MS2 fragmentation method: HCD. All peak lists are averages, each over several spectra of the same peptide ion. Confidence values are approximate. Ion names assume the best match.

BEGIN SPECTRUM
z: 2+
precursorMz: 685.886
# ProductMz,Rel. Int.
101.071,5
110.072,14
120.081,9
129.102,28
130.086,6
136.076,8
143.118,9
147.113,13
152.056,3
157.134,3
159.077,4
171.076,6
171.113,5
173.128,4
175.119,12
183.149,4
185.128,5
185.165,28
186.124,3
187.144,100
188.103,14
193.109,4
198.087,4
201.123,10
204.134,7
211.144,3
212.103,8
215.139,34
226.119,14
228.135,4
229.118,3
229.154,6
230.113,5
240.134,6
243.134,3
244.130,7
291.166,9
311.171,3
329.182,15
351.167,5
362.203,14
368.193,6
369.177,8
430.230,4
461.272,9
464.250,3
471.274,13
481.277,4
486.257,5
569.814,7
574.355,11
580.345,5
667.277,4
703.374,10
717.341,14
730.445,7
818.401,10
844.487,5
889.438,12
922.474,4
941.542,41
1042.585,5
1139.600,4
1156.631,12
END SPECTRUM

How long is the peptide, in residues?
It has 14 residues.

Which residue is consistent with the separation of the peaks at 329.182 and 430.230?
gap=101.048; residue=threonine (T); residue mass=101.048

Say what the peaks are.
147.11 [y1 +K], 204.13 [y2 +G], 291.17 [y3 +S], 362.20 [y4 +A], 461.27 [y5 +V], 574.36 [y6 +L], 730.45 [y8 +GV], 844.49 [y9 +N], 941.54 [y10 +P], 471.27 [y10^2+], 1042.59 [y11 +T], 1156.63 [y12 +N], 215.14 [b2 +TI], 329.18 [b3 +N], 430.23 [b4 +T], 129.10 [y1-H2O], 130.09 [y1-NH3], 186.12 [y2-H2O], 1139.60 [y12-NH3], 569.81 [y12-H2O^2+], 311.17 [b3-H2O], 187.14 [a2], 143.12 [VA-CO internal], 159.08 [AS internal], 171.11 [VA internal], 212.10 [PN internal], 228.14 [IN internal], 368.19 [PNGV internal], 481.28 [PNGVL internal], 580.35 [PNGVLV internal]

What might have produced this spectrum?
TINTPNGVLVASGK
How sure: high
Alternatives: -

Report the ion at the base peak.
For m/z 187.144, the assignment is a2: the first 2 residues (TI), charge 1+, minus CO.

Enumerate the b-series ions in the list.
b2, b3 and b4.